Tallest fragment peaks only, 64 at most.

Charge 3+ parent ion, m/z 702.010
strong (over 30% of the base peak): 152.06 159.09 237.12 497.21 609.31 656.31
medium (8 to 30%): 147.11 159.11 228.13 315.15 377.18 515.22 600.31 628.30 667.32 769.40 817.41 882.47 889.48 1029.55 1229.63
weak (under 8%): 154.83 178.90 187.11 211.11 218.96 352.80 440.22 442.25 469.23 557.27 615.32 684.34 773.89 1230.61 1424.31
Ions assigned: y5 (656.31) | y6 +I (769.40) | y7 +L (882.47) | y8 +F (1029.55) | y10 +AE (1229.63) | y10++ (615.32) | y13++ +MSV (773.89) | b2 +VS (187.11) | a2 (159.11)
Match: VSNEQMSVAEFLISEHQR
Conf.: 90%
PTMs: none
Chemical formula: C89H142N26O31S
Bond coverage: 7 of 17
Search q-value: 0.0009
From protein: Rho-GAP domain-containing protein (rga-4, A0A0K3AW57)
Protein positions: 503-520
Taxon: Caenorhabditis elegans
Precursor neutral mass: 2103.008 Da
Order taken from the database: V1-S2, N3-Q5, M6-V8, A9-E10, S14-R18

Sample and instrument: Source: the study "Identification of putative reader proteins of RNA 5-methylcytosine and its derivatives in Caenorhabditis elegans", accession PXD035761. Source organism: Caenorhabditis elegans. RNA pulldown study to find proteins that read 5-methylcytosine (m5C) and its oxidised derivatives (hm5C, hm5Cm, f5C) in C. elegans. Biotinylated RNA baits carrying modified cytosines in single-strand, double-strand and loop contexts were incubated with whole-worm lysates from gravid adults, with beads-only and unmodified-C baits as controls, in biological triplicate. Recorded for this sample: material: whole worm lysate, RNA bait pulldown; time: gravid adult; medium: NGM plates with E. coli HB101. The peptides come from proteins digested with trypsin. Spectra were acquired on Q Exactive. Processing: isotope clusters collapsed and converted to charge 1; other peaks left as measured.